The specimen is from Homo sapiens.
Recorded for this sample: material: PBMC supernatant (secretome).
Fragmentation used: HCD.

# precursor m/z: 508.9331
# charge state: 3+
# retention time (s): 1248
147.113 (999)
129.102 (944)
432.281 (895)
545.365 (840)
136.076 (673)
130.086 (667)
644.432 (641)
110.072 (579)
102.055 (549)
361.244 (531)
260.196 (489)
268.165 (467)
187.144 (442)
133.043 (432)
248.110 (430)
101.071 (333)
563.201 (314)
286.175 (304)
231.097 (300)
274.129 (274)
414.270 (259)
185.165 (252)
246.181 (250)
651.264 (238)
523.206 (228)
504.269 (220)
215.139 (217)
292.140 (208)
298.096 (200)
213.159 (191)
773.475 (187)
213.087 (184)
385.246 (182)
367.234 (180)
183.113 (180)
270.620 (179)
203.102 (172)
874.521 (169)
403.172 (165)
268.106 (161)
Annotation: y1 = 147.113 | y2 = 260.196 | y3 = 361.244 | y4 = 432.281 | y5 = 545.365 | y6 = 644.432 | y7 = 773.475 | y8 = 874.521 | b3 = 292.140 | b5 = 523.206 | b6 = 651.264 | y1-H2O = 129.102 | y1-NH3 = 130.086 | y4-H2O = 414.270 | b3-H2O = 274.129 | internal VI-CO = 185.165 | internal TL-CO = 187.144 | internal TE-CO = 203.102 | internal TE-H2O = 213.087 | internal VI = 213.159 | internal TL = 215.139 | internal TE = 231.097 | internal IAT-H2O = 268.165 | internal IAT = 286.175 | internal HC[+57.0215] = 298.096 | internal VIAT = 385.246 | Imm-Q = 101.071 | Imm-E = 102.055 | Imm-H = 110.072 | Imm-C(cam) = 133.043
Candidate sequences:
- GPHC[+57.0215]AQTEVIATLK, 0.99
Modified residues: carbamidomethylation on C4
Matched intensity: 82%